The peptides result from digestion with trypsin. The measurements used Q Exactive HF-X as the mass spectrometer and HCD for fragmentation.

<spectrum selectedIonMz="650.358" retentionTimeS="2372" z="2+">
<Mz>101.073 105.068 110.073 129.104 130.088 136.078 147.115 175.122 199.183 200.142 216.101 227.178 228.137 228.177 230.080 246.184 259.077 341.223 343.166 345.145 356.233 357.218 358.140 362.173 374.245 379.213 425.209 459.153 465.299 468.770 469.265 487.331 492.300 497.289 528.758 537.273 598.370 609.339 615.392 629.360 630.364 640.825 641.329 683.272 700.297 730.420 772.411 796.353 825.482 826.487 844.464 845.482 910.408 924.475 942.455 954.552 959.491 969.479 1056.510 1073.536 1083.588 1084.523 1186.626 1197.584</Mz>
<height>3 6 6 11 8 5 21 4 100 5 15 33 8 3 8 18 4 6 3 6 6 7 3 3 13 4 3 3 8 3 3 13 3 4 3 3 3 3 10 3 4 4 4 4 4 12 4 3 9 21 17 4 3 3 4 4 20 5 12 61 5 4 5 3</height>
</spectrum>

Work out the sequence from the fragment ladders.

In neutral form, the 2+ precursor at m/z 650.358 has a mass of 1298.701 Da.

The y series goes from the C-terminus, and its starting value is water plus a proton (19.018):
y1 147.115: +128.097 = K
y2 246.184: +99.069 = V
y3 374.245: +128.061 = Q
y4 487.331: +113.086 = L/I
y5 615.392: +128.061 = Q
y6 730.420: +115.028 = D
y7 844.464: +114.044 = N
y8 959.491: +115.027 = D
y9 1073.536: +114.045 = N
y10 1186.626: +113.090 = L/I
How far from the last y ion to MH+? 113.08 = L/I

Starting from a proton (1.007), the b series reads from the N-terminus:
b2 227.178: +226.171 = tentatively L/I + L/I
b3 341.223: +114.045 = N

LLNDNDQLQVK is the matched peptide, and its calculated mass is 1298.683 Da. Note that the steps do not separate L from I.

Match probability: 0.99
Labelled peaks: 199.18 a2+ | 1073.54 y9+ | 227.18 b2+ | 147.12 y1+ | 959.49 y8+ | 246.18 y2+ | 844.46 y7+ | 374.25 y3+ | 487.33 y4+ | 1056.51 y9-NH3+ | 730.42 y6+ | 129.10 y1-H2O+ | 615.39 y5+ | 130.09 y1-NH3+ | 228.14 internal-LN | 230.08 internal-ND | 357.22 y3-NH3+ | 341.22 b3+ | 356.23 y3-H2O+ | 200.14 internal-LN-CO | 1186.63 y10+ | 101.07 imm(Q) | 537.27 y9++ | 796.35 b7-NH3+ | 459.15 internal-NDND | 528.76 y9-NH3++ | 598.37 y5-NH3+ | 343.17 internal-LND | 358.14 internal-NDQ
Looks chimeric with: SQEQPVHIFGR, 2+, precursor 649.35. Ions: 175.12 y1+ | 216.10 b2+ | 345.15 b3+ | 379.21 y3+ | 492.30 y4+ | 629.36 y5+ | 825.48 y7+